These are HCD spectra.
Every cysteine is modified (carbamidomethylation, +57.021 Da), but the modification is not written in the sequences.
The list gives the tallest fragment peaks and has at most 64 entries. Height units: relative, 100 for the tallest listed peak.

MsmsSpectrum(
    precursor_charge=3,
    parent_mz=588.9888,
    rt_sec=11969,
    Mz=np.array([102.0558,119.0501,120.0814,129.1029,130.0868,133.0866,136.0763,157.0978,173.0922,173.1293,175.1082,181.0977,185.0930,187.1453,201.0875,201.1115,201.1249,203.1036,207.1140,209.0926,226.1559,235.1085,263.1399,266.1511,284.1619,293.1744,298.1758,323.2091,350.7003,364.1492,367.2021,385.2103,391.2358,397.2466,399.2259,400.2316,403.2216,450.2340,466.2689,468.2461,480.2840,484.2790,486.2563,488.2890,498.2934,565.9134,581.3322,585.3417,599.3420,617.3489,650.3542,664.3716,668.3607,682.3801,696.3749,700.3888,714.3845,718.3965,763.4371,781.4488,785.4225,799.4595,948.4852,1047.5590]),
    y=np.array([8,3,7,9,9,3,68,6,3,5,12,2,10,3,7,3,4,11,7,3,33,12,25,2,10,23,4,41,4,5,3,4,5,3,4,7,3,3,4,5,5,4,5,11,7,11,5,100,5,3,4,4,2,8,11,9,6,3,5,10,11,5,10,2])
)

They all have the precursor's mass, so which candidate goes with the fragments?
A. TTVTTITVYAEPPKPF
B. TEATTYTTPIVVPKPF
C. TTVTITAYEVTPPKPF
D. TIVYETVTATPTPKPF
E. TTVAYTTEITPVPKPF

Option A, TTVTTITVYAEPPKPF. How many b and y ions does each candidate match? 13 for A, 3 for B, 8 for C, 3 for D and 4 for E.

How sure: secure, 99%
Fragment ions: {"263.1399": "y2", "391.2358": "y3", "488.2890": "y4", "585.3417": "y5", "293.1744": "y5^2", "714.3845": "y6", "785.4225": "y7", "948.4852": "y8", "1047.5590": "y9", "203.1036": "b2", "403.2216": "b4", "617.3489": "b6", "718.3965": "b7", "696.3749": "y6-H2O", "185.0930": "b2-H2O", "284.1619": "b3-H2O", "385.2103": "b4-H2O", "486.2563": "b5-H2O", "599.3420": "b6-H2O", "700.3888": "b7-H2O", "799.4595": "b8-H2O", "175.1082": "a2", "173.0922": "internal-AE-CO", "173.1293": "internal-TV-CO", "201.0875": "internal-AE", "201.1249": "internal-TV", "207.1140": "internal-YA-CO", "226.1559": "internal-PK", "235.1085": "internal-YA", "323.2091": "internal-PPK", "364.1492": "internal-YAE", "102.0558": "Imm-E", "120.0814": "Imm-F", "136.0763": "Imm-Y"}